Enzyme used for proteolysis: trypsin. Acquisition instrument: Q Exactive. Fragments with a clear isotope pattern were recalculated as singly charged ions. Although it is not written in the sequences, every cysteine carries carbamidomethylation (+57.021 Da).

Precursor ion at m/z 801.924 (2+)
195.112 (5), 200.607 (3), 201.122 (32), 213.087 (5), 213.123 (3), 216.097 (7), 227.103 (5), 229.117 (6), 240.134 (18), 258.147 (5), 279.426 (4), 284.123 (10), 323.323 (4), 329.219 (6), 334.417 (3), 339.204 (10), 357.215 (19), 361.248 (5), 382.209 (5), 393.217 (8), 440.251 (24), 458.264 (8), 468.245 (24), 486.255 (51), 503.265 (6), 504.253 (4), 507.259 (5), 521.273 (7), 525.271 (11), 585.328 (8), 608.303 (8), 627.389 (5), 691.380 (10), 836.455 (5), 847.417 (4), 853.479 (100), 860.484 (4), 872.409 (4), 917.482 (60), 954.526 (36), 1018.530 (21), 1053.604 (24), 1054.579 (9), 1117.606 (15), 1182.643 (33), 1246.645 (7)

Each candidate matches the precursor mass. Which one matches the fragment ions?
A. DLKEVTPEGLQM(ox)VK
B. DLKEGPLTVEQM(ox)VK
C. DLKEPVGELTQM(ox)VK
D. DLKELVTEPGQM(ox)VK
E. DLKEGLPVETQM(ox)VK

The answer is DLKEVTPEGLQM(ox)VK, option A. Tally of matched b and y ions: 11 for A, 7 for B, 7 for C, 7 for D and 7 for E.

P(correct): 99%
Marked peaks: 201.122 a2; 227.103 int PE; 229.117 b2; 240.134 int KE-H2O; 258.147 int KE; 284.123 int PEG; 329.219 a3; 339.204 b3-H2O; 357.215 b3; 393.217 y3; 458.264 a4; 468.245 b4-H2O; 486.255 b4; 503.265 y4-H2O; 504.253 y4-NH3; 521.273 y4; 525.271 int PEGLQ; 585.328 b5; 627.389 y6-CH4SO; 691.380 y6; 853.479 y8-CH4SO; 917.482 y8; 954.526 y9-CH4SO; 1018.530 y9; 1053.604 y10-CH4SO; 1117.606 y10; 1182.643 y11-CH4SO; 1246.645 y11